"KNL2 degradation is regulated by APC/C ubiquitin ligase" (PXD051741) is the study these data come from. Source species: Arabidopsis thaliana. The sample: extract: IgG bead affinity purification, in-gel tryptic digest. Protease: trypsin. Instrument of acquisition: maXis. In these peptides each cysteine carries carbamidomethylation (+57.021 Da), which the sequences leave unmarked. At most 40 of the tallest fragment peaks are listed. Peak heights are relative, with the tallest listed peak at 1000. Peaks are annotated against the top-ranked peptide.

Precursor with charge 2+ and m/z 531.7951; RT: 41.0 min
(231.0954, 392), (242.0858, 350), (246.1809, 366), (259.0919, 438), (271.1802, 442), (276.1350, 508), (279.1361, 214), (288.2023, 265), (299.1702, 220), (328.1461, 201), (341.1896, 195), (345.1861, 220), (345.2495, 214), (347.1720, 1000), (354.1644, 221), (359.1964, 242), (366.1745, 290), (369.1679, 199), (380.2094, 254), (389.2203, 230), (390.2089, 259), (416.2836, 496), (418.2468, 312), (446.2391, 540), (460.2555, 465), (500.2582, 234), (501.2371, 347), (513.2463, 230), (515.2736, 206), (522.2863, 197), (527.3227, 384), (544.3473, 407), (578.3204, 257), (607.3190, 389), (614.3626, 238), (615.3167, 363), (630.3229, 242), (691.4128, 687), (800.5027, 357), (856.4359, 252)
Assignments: 246.1809 [y2+]; 345.2495 [y3+]; 416.2836 [y4+]; 544.3473 [y5+]; 691.4128 [y6+]; 259.0919 [b2+]; 527.3227 [y5-NH3+]; 354.1644 [b3-H2O+]; 501.2371 [b4-H2O+]; 231.0954 [a2+]; 299.1702 [internal QAV]; 347.1720 [internal FQA]; 389.2203 [internal IFQ]; 446.2391 [internal FQAV]; 460.2555 [internal IFQA]
Peptide matches:
1. EEIFQAVVK (0.99)
Mods: none | Monoisotopic mass: 1061.5757 Da | Mass error: -0.1 ppm | Cleavages seen: 6 of 8 | Neutral mass: 1061.576 Da